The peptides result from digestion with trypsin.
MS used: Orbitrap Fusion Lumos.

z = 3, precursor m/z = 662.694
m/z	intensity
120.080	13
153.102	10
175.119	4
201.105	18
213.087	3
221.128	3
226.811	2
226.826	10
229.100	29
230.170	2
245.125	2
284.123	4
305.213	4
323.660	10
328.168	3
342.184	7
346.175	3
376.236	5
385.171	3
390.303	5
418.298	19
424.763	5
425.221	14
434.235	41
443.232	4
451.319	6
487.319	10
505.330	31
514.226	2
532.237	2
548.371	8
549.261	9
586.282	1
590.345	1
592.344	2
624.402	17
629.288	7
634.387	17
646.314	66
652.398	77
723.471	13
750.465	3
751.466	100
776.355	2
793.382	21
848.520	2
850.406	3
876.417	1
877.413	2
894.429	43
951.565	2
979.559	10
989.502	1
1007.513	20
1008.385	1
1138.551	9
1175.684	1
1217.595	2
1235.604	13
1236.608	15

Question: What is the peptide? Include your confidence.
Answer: (+304.21)-LSFVPMITFPDATSR, 99%

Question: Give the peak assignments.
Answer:
120.080: imm F
175.119: y1
201.105: int. PM-CO
213.087: int. PD
229.100: int. PM
245.125: y2-NH3
284.123: int. PDA
305.213: whole tag
323.660: y6++
328.168: int. VPM
342.184: int. PMI
346.175: y3-NH3
385.171: int. PDAT
390.303: a1
418.298: b1
434.235: y4
443.232: int. PMIT
487.319: b2-H2O
505.330: b2
532.237: y5-NH3
549.261: y5
624.402: a3
629.288: y6-NH3
634.387: b3-H2O
646.314: y6
652.398: b3
723.471: a4
751.466: b4
776.355: y7-NH3
793.382: y7
848.520: b5
876.417: y8-H2O
894.429: y8
951.565: a6
979.559: b6
989.502: y9-H2O
1007.513: y9
1138.551: y10
1175.684: b8-H2O
1217.595: y11-H2O
1235.604: y11
1236.608: y11 iso1